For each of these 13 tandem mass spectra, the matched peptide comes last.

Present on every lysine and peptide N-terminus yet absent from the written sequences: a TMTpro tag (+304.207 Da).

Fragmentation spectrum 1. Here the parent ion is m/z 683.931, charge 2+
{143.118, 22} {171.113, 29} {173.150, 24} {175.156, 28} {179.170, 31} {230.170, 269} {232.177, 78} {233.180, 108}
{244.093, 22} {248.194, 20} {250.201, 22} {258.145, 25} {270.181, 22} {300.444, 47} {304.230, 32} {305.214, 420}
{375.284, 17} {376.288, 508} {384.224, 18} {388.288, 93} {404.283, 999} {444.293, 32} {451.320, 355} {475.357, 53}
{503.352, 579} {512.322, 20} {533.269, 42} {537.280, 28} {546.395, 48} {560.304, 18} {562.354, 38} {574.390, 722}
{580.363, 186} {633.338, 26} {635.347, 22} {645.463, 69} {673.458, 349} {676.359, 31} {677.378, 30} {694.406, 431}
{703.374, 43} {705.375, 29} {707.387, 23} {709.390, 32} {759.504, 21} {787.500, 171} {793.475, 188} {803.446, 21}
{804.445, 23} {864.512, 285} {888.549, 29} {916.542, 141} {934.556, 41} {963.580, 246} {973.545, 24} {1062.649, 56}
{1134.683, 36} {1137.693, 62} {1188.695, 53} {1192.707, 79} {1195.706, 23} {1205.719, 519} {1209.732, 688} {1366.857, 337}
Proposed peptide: VVAVNEK (99%)
Modified residues: only the fixed ones | Calculated mass: 1365.8477 Da | Share of listed intensity explained: 70% | Protein match: Titin (TTN, Q8WZ42) | Protein positions: 24130-24136
Marked peaks:
m/z 143.118: int VA-CO
m/z 171.113: int VA
m/z 244.093: int NE
m/z 270.181: int VAV
m/z 305.214: whole tag
m/z 376.288: a1
m/z 384.224: int VAVN
m/z 404.283: b1
m/z 451.320: y1
m/z 475.357: a2
m/z 503.352: b2
m/z 546.395: a3
m/z 562.354: y2-H2O
m/z 574.390: b3
m/z 580.363: y2
m/z 645.463: a4
m/z 673.458: b4
m/z 677.378: y3-NH3
m/z 694.406: y3
m/z 759.504: a5
m/z 787.500: b5
m/z 793.475: y4
m/z 864.512: y5
m/z 888.549: a6
m/z 916.542: b6
m/z 963.580: y6
m/z 1366.857: precursor

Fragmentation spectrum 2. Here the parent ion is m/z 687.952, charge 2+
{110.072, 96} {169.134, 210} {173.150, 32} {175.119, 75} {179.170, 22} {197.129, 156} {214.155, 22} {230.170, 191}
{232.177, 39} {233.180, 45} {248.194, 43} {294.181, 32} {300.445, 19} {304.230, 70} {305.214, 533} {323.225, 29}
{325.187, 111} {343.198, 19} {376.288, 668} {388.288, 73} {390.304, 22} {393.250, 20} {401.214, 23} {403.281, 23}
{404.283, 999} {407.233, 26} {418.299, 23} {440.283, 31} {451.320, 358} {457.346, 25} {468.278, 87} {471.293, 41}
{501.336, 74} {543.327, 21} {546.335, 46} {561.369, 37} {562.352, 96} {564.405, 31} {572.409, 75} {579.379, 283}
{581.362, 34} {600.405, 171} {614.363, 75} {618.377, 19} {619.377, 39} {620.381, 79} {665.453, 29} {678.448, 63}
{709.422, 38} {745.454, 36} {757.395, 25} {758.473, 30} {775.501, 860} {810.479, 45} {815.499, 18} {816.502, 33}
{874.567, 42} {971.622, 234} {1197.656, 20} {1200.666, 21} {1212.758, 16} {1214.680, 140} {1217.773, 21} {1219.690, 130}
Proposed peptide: VPVPVQK (99%)
Modified residues: only the fixed ones | Calculated mass: 1373.8892 Da | Share of listed intensity explained: 72% | Protein match: Titin (TTN, Q8WZ42) | Protein positions: 11231-11237
Marked peaks:
m/z 169.134: int PV-CO
m/z 197.129: int PV
m/z 294.181: int PVP
m/z 305.214: whole tag
m/z 325.187: int PVQ
m/z 376.288: a1
m/z 393.250: int PVPV
m/z 404.283: b1
m/z 451.320: y1
m/z 501.336: b2
m/z 561.369: y2-H2O
m/z 562.352: y2-NH3
m/z 572.409: a3
m/z 579.379: y2
m/z 600.405: b3
m/z 678.448: y3
m/z 758.473: y4-NH3
m/z 775.501: y4
m/z 874.567: y5
m/z 971.622: y6

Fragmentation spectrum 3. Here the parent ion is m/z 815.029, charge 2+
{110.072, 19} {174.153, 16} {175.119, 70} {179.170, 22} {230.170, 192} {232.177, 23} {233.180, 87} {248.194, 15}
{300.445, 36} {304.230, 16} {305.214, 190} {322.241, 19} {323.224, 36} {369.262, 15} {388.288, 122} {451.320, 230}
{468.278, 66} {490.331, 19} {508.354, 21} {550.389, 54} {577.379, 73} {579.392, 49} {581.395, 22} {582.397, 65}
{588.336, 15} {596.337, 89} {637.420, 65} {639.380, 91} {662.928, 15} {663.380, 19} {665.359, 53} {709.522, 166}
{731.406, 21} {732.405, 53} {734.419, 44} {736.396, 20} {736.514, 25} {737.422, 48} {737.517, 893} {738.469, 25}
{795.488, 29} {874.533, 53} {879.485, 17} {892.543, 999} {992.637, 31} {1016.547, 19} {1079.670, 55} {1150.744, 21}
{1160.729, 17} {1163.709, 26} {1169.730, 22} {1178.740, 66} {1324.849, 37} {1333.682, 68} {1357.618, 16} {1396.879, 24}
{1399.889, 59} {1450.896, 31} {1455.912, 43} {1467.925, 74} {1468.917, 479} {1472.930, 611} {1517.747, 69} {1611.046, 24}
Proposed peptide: KPGTSVK (99%)
Modified residues: only the fixed ones | Calculated mass: 1628.0443 Da | Share of listed intensity explained: 48% | Protein match: Immunoglobulin heavy variable 1-58 (IGHV1-58, A0A0C4DH39) | Protein positions: 32-38
Marked peaks:
m/z 305.214: whole tag
m/z 451.320: y1
m/z 550.389: y2
m/z 637.420: y3
m/z 709.522: a1
m/z 737.517: b1
m/z 738.469: y4
m/z 795.488: y5
m/z 874.533: y6-H2O
m/z 892.543: y6
m/z 992.637: b4
m/z 1079.670: b5
m/z 1150.744: a6
m/z 1160.729: b6-H2O
m/z 1178.740: b6

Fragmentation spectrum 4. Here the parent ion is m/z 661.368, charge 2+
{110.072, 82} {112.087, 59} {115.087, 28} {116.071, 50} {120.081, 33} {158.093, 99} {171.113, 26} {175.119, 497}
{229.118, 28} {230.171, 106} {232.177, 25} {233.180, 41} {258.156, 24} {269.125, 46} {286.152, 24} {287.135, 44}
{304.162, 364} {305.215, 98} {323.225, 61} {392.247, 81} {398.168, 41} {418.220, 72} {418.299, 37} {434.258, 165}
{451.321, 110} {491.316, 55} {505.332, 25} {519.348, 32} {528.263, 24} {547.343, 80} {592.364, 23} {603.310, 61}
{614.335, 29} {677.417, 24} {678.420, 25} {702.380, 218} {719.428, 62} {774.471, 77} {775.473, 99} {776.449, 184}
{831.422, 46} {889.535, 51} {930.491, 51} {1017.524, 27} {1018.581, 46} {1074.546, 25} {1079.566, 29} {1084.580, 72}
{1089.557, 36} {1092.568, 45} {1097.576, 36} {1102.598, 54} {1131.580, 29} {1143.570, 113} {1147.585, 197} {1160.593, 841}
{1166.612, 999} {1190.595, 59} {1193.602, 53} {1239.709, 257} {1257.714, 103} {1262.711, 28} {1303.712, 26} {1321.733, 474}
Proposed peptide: SVEVGLEER (99%)
Modified residues: only the fixed ones | Calculated mass: 1320.7210 Da | Share of listed intensity explained: 36% | Protein match: Adenylate cyclase type 5 (ADCY5, O95622) | Protein positions: 155-163
Marked peaks:
m/z 112.087: imm(R-NH3)
m/z 158.093: y1-NH3
m/z 175.119: y1
m/z 286.152: y2-H2O
m/z 287.135: y2-NH3
m/z 304.162: y2
m/z 305.215: whole tag
m/z 392.247: b1
m/z 491.316: b2
m/z 592.364: a3
m/z 603.310: y5
m/z 702.380: y6
m/z 719.428: b4
m/z 776.449: b5
m/z 831.422: y7
m/z 889.535: b6
m/z 930.491: y8
m/z 1018.581: b7
m/z 1321.733: precursor

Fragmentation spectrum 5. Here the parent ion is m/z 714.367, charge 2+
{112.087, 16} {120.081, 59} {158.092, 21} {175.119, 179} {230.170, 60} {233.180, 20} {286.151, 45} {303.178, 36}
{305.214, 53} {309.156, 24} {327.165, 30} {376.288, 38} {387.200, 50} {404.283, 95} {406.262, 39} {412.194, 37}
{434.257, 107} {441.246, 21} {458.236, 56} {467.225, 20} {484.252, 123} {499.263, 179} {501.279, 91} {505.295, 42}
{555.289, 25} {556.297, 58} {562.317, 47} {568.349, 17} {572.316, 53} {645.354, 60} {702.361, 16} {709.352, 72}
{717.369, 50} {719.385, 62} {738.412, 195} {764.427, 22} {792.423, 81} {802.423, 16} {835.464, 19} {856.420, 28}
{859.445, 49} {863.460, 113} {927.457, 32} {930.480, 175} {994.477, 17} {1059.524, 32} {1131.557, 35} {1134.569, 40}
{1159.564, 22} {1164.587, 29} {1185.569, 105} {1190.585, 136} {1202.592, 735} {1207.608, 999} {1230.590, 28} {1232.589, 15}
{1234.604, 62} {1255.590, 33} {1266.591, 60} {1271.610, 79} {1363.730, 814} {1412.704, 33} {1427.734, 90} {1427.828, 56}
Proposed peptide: EAGM[+15.9949]FAPTQR (99%)
Modified residues: oxidation on M4 | Calculated mass: 1426.7199 Da | Share of listed intensity explained: 30% | Protein match: Choline-phosphate cytidylyltransferase A (PCYT1A, P49585) | Protein positions: 187-196
Marked peaks:
m/z 112.087: imm(R-NH3)
m/z 120.081: imm(F)
m/z 158.092: y1-NH3
m/z 175.119: y1
m/z 286.151: y2-NH3
m/z 303.178: y2
m/z 305.214: whole tag
m/z 387.200: y3-NH3
m/z 406.262: a1
m/z 434.257: b1
m/z 484.252: y4-NH3
m/z 501.279: y4
m/z 505.295: b2
m/z 555.289: y5-NH3
m/z 562.317: b3
m/z 572.316: y5
m/z 645.354: b4-CH4SO
m/z 702.361: y6-NH3
m/z 709.352: b4
m/z 719.385: y6
m/z 792.423: b5-CH4SO
m/z 802.423: y7-CH4SO
m/z 856.420: b5
m/z 859.445: y8-CH4SO
m/z 863.460: b6-CH4SO
m/z 927.457: b6
m/z 930.480: y9-CH4SO
m/z 994.477: y9
m/z 1427.734: precursor

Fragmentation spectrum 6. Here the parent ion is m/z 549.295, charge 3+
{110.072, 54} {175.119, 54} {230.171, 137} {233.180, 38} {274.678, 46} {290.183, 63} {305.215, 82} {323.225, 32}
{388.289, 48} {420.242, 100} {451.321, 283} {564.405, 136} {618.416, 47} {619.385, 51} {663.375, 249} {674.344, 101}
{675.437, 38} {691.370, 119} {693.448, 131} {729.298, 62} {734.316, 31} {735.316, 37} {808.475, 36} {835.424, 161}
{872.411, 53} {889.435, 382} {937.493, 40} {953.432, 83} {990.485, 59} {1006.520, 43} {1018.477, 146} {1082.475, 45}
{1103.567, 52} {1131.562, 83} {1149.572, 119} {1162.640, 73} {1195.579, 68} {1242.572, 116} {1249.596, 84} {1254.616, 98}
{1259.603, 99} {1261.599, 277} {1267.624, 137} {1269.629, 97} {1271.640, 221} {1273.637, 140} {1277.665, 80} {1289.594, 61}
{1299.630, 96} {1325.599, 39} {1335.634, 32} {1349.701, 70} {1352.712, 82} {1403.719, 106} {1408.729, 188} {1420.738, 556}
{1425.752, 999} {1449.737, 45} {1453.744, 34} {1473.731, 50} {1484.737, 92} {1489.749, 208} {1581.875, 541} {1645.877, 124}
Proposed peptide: DRDM[+15.9949]DELK (99%)
Modified residues: oxidation on M4 | Calculated mass: 1644.8638 Da | Share of listed intensity explained: 28% | Protein match: Sodium/potassium-transporting ATPase subunit alpha-1 (ATP1A1, P05023) | Protein positions: 29-36
Marked peaks:
m/z 305.215: whole tag
m/z 420.242: b1
m/z 451.321: y1
m/z 564.405: y2
m/z 663.375: a3
m/z 674.344: b3-NH3
m/z 675.437: y3-H2O
m/z 691.370: b3
m/z 693.448: y3
m/z 808.475: y4
m/z 889.435: b5-CH4SO
m/z 937.493: y5-H2O
m/z 953.432: b5
m/z 1018.477: b6-CH4SO
m/z 1082.475: b6
m/z 1131.562: b7-CH4SO
m/z 1162.640: y7-CH4SO
m/z 1645.877: precursor

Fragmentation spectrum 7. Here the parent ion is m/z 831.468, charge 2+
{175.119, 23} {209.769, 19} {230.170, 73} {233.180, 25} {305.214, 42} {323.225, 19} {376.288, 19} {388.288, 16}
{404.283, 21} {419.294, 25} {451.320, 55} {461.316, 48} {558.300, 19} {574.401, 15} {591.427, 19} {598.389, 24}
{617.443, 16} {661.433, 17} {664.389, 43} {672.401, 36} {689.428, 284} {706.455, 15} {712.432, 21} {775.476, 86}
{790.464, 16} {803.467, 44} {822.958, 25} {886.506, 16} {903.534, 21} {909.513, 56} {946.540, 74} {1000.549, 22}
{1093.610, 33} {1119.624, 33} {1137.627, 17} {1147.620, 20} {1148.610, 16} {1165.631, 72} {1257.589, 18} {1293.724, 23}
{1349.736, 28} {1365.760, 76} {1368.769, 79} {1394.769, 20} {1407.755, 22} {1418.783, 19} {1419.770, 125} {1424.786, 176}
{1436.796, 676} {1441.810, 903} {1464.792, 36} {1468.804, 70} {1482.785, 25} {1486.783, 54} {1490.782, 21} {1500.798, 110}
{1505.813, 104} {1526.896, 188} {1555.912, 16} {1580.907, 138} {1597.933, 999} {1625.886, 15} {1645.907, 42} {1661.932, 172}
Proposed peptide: RLDNM[+15.9949]NFK (90%)
Modified residues: oxidation on M5 | Calculated mass: 1660.9216 Da | Share of listed intensity explained: 18% | Protein match: Dystrophin (DMD, P11532) | Protein positions: 2778-2785
Marked peaks:
m/z 305.214: whole tag
m/z 451.320: y1
m/z 461.316: b1
m/z 574.401: b2
m/z 598.389: y2
m/z 661.433: a3
m/z 672.401: b3-NH3
m/z 689.428: b3
m/z 712.432: y3
m/z 775.476: a4
m/z 803.467: b4
m/z 822.958: precursor-NH3²⁺
m/z 886.506: b5-CH4SO
m/z 909.513: y5-CH4SO
m/z 1000.549: b6-CH4SO
m/z 1137.627: y7-CH4SO
m/z 1147.620: b7-CH4SO
m/z 1661.932: precursor

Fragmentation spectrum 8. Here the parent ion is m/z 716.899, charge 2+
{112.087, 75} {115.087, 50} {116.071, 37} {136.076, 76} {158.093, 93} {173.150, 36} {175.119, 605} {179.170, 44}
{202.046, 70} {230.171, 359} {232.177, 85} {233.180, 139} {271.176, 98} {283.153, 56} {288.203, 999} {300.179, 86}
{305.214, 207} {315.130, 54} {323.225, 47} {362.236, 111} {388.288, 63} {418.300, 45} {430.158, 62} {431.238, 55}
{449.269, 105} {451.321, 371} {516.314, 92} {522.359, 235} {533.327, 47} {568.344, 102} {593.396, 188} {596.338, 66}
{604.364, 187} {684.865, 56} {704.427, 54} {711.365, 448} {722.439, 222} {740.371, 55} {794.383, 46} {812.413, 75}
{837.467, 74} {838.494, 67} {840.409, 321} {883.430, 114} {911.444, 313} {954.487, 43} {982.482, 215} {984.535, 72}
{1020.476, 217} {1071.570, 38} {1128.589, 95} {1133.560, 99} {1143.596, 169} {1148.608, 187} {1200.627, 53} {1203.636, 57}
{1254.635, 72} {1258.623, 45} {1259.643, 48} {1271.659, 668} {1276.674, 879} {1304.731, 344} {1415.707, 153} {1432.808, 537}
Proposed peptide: GSFDEAAK (99%)
Modified residues: only the fixed ones | Calculated mass: 1431.7855 Da | Share of listed intensity explained: 30% | Protein match: Superkiller complex protein 3 (SKIC3, Q6PGP7) | Protein positions: 400-407
Marked peaks:
m/z 305.214: whole tag
m/z 362.236: b1
m/z 449.269: b2
m/z 451.321: y1
m/z 522.359: y2
m/z 568.344: a3
m/z 593.396: y3
m/z 596.338: b3
m/z 704.427: y4-H2O
m/z 711.365: b4
m/z 722.439: y4
m/z 812.413: a5
m/z 837.467: y5
m/z 840.409: b5
m/z 911.444: b6
m/z 954.487: a7
m/z 982.482: b7
m/z 984.535: y6
m/z 1071.570: y7

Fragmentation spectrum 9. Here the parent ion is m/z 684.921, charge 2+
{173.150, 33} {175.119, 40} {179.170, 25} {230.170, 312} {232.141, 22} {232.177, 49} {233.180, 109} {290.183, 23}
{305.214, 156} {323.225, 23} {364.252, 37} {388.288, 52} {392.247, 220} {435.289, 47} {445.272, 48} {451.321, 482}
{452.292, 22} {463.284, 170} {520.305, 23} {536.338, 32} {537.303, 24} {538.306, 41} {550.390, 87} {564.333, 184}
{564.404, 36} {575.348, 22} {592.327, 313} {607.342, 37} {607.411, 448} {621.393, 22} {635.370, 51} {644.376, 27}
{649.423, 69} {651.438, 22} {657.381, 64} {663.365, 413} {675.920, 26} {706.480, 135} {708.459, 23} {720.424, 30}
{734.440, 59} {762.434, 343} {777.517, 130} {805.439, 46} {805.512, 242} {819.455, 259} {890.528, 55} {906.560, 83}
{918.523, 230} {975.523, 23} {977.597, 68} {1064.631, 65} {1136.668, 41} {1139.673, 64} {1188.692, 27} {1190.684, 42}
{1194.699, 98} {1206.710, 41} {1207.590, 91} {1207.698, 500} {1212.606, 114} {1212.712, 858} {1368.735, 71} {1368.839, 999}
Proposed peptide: SAEAVGVK (99%)
Modified residues: only the fixed ones | Calculated mass: 1367.8270 Da | Share of listed intensity explained: 59% | Protein match: Replication protein A 70 kDa DNA-binding subunit (RPA1, P27694) | Protein positions: 104-111
Marked peaks:
m/z 305.214: whole tag
m/z 364.252: a1
m/z 392.247: b1
m/z 435.289: a2
m/z 445.272: b2-H2O
m/z 451.321: y1
m/z 463.284: b2
m/z 550.390: y2
m/z 564.333: a3
m/z 592.327: b3
m/z 607.411: y3
m/z 635.370: a4
m/z 663.365: b4
m/z 675.920: precursor-H2O²⁺
m/z 706.480: y4
m/z 734.440: a5
m/z 762.434: b5
m/z 777.517: y5
m/z 819.455: b6
m/z 890.528: a7
m/z 906.560: y6
m/z 918.523: b7
m/z 977.597: y7
m/z 1368.839: precursor

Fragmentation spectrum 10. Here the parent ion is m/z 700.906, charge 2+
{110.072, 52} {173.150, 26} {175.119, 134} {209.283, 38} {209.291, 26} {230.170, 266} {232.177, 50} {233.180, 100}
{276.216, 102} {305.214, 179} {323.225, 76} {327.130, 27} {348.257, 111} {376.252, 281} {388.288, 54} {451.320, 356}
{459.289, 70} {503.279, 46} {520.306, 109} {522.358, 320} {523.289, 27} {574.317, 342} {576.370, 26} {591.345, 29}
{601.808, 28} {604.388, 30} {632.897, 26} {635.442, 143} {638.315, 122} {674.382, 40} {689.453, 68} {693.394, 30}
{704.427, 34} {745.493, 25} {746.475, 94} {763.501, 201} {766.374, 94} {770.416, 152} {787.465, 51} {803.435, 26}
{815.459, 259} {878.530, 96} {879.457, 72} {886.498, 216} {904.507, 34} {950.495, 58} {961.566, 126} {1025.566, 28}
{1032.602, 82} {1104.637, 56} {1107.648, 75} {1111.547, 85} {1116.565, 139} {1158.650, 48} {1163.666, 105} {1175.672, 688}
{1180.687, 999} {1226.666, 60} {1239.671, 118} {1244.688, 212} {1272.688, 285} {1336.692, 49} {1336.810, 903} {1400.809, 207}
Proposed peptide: AM[+15.9949]DQLAK (99%)
Modified residues: oxidation on M2 | Calculated mass: 1399.7990 Da | Share of listed intensity explained: 38% | Protein match: Adipogenesis regulatory factor (ADIRF, Q15847) | Protein positions: 42-48
Marked peaks:
m/z 305.214: whole tag
m/z 348.257: a1
m/z 376.252: b1
m/z 451.320: y1
m/z 459.289: b2-CH4SO
m/z 522.358: y2
m/z 523.289: b2
m/z 574.317: b3-CH4SO
m/z 635.442: y3
m/z 638.315: b3
m/z 745.493: y4-H2O
m/z 746.475: y4-NH3
m/z 763.501: y4
m/z 766.374: b4
m/z 815.459: b5-CH4SO
m/z 878.530: y5
m/z 879.457: b5
m/z 886.498: b6-CH4SO
m/z 950.495: b6
m/z 961.566: y6-CH4SO
m/z 1025.566: y6
m/z 1400.809: precursor

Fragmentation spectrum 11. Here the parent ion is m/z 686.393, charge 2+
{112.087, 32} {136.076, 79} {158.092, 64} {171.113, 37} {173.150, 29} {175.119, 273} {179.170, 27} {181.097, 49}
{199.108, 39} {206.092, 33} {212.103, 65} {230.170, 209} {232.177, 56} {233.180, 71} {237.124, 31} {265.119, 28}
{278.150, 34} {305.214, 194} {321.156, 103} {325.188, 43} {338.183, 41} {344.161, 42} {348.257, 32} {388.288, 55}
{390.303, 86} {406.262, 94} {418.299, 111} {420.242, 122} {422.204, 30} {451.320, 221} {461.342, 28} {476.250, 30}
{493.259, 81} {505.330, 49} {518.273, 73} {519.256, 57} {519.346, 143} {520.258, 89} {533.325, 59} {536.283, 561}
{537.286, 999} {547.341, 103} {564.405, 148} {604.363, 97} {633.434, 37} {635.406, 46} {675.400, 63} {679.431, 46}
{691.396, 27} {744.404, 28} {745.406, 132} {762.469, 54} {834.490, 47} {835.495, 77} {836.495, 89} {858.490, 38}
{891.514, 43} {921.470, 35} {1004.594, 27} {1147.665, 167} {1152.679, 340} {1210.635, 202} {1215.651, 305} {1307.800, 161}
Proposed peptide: DLAAMDK (90%)
Modified residues: only the fixed ones | Calculated mass: 1370.7725 Da | Share of listed intensity explained: 12% | Protein match: Dysferlin (DYSF, O75923) | Protein positions: 1163-1169
Marked peaks:
m/z 305.214: whole tag
m/z 420.242: b1
m/z 451.320: y1
m/z 505.330: a2
m/z 533.325: b2
m/z 604.363: b3
m/z 675.400: b4
m/z 921.470: b6

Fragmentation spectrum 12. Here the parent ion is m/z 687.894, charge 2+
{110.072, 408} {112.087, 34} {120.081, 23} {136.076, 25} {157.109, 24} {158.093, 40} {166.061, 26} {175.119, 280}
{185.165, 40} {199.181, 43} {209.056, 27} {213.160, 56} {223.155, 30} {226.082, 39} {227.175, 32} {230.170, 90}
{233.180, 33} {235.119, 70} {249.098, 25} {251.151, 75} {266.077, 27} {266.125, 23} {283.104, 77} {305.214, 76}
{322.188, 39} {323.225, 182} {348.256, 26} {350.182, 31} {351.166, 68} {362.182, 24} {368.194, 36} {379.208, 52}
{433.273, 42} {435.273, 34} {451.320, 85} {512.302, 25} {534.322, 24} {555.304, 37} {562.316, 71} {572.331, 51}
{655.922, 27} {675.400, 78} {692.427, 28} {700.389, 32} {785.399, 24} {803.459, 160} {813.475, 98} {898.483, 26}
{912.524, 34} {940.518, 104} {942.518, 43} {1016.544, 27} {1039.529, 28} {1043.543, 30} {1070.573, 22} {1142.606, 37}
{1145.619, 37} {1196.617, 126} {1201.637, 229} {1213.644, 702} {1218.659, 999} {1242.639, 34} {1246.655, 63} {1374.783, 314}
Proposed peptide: QEIQHLFR (99%)
Modified residues: only the fixed ones | Calculated mass: 1373.7740 Da | Share of listed intensity explained: 36% | Protein match: Dolichyl-diphosphooligosaccharide--protein glycosyltransferase subunit 2 (RPN2, P04844) | Protein positions: 524-531
Marked peaks:
m/z 110.072: imm(H)
m/z 112.087: imm(R-NH3)
m/z 120.081: imm(F)
m/z 157.109: y1-H2O
m/z 158.093: y1-NH3
m/z 175.119: y1
m/z 305.214: whole tag
m/z 322.188: y2
m/z 379.208: int IQH
m/z 433.273: b1
m/z 435.273: y3
m/z 534.322: a2
m/z 555.304: y4-NH3
m/z 562.316: b2
m/z 572.331: y4
m/z 675.400: b3
m/z 700.389: y5
m/z 803.459: b4
m/z 813.475: y6
m/z 912.524: a5
m/z 940.518: b5
m/z 942.518: y7
m/z 1374.783: precursor

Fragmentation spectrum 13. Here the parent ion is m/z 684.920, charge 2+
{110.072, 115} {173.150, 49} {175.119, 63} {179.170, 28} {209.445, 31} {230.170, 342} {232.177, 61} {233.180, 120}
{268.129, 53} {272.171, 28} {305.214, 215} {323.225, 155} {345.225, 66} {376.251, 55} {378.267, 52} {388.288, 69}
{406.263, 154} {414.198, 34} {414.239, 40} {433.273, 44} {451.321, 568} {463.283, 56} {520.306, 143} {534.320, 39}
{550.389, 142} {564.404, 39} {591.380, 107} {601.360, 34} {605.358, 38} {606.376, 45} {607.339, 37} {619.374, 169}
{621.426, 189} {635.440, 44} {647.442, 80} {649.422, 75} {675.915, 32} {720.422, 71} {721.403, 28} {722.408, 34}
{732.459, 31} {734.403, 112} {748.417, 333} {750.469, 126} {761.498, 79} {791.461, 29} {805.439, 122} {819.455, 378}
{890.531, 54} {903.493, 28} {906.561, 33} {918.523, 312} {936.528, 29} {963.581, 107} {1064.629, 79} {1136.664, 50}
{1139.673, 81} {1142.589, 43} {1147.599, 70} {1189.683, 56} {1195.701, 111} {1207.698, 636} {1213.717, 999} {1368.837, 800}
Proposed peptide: TGGVEAVK (99%)
Modified residues: only the fixed ones | Calculated mass: 1367.8270 Da | Share of listed intensity explained: 49% | Protein match: Actin nucleation-promoting factor WASL (WASL, O00401) | Protein positions: 262-269
Marked peaks:
m/z 305.214: whole tag
m/z 378.267: a1
m/z 406.263: b1
m/z 451.321: y1
m/z 463.283: b2
m/z 520.306: b3
m/z 550.389: y2
m/z 591.380: a4
m/z 601.360: b4-H2O
m/z 619.374: b4
m/z 621.426: y3
m/z 675.915: precursor-H2O²⁺
m/z 720.422: a5
m/z 732.459: y4-H2O
m/z 748.417: b5
m/z 750.469: y4
m/z 791.461: a6
m/z 819.455: b6
m/z 890.531: a7
m/z 906.561: y6
m/z 918.523: b7
m/z 963.581: y7
m/z 1368.837: precursor

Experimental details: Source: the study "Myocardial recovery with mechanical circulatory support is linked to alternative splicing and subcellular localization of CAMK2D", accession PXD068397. The biological source of the sample is Homo sapiens. Heart tissue reduced/alkylated (TCEP, chloroacetamide), SP3 Lys-C/trypsin digestion, TiO2 then Fe-NTA phosphopeptide enrichment, TMTpro labelling, high-pH reversed-phase fractionation into 12 fractions, nanoLC C18 on Q Exactive HF-X, DDA top15 HCD. Digestion enzyme: trypsin. Instrument = Q Exactive HF-X. These are deconvoluted peaks, so an ion of higher charge, the precursor included, can appear at its 1+ m/z.